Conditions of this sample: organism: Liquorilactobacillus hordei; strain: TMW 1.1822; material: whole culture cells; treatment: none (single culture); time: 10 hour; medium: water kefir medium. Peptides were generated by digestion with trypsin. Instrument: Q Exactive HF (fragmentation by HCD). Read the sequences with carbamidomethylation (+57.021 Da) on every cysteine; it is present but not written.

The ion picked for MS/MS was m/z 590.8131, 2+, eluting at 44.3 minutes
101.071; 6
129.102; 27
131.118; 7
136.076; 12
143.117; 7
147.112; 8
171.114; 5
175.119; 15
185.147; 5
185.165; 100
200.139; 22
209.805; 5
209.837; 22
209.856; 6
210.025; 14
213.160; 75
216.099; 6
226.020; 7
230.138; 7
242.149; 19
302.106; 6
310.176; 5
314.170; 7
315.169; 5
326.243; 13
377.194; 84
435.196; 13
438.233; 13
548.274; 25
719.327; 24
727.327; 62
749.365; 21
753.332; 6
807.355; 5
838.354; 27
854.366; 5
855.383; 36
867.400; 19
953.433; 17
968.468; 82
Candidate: VILQSSDQYK - 99%
Modifications: none; Theoretical neutral mass: 1179.6136 Da; Precursor error: -1.6 ppm; Intensity explained: 58%; Cleavages seen: 6 of 9; Protein: Uncharacterized protein (BSQ49_04565, A0A3Q8CYE1); Protein's organism: Liquorilactobacillus hordei
Ion assignments:
147.112: y1
310.176: y2
438.233: y3
727.327: y6
855.383: y7
968.468: y8
213.160: b2
326.243: b3
129.102: y1-H2O
838.354: y7-NH3
185.165: a2
216.099: internal QS
242.149: internal LQ
101.071: imm. Q
136.076: imm. Y